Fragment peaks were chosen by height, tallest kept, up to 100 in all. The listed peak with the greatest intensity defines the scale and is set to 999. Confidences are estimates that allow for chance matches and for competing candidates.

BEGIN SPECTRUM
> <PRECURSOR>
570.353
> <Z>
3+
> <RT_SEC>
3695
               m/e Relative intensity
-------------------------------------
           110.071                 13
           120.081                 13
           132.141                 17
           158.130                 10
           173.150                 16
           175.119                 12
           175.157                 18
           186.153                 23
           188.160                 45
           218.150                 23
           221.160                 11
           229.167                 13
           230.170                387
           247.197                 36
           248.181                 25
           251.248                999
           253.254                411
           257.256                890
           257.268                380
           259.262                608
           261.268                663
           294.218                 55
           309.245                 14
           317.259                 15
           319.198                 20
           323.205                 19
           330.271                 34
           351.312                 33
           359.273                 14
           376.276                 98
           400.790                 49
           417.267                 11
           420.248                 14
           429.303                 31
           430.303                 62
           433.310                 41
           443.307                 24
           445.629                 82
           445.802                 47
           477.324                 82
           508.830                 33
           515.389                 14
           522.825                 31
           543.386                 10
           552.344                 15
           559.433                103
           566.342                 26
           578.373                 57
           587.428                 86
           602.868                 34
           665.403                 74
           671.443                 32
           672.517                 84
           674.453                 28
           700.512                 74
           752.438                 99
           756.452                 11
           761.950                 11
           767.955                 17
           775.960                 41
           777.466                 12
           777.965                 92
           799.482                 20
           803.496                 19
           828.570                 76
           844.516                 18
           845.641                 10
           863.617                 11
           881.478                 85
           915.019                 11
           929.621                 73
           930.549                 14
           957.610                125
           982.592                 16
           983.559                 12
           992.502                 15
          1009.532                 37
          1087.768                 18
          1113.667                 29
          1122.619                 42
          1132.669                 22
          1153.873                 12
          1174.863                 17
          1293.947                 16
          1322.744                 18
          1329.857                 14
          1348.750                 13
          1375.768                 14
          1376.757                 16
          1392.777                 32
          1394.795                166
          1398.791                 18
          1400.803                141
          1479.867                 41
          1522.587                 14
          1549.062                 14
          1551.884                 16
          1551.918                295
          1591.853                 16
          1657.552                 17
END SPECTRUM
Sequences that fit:
  (tmt)-K(tmt)LQQ(deam)SSTTK(tmt) (very high)
Elemental formula: C66[13C]12H136N15[15N]3O23
Monoisotopic mass: 1708.0339 Da
Intensity explained: 22%
Bonds covered: 8 of 8
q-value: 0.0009
Protein: Ribonucleoside-diphosphate reductase subunit M1 (MGAL_10B016228, A0A8B6FGC7)
Measured neutral mass: 1708.037 Da
Marked peaks:
230.17: intact tag
294.22: b1++
376.28: y1
477.32: y2
522.83: b5++
559.43: a1
566.34: b6++
578.37: y3
587.43: b1
665.40: y4
672.52: a2
700.51: b2
752.44: y5
828.57: b3
881.48: y6
929.62: a4
957.61: b4
992.50: y7-NH3
1009.53: y7
1113.67: b6-H2O
1122.62: y8

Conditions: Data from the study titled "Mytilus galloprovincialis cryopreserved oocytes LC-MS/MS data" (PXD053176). The sample was obtained from Mytilus galloprovincialis. The digesting enzyme was trypsin. Source instrument: LTQ Orbitrap Elite.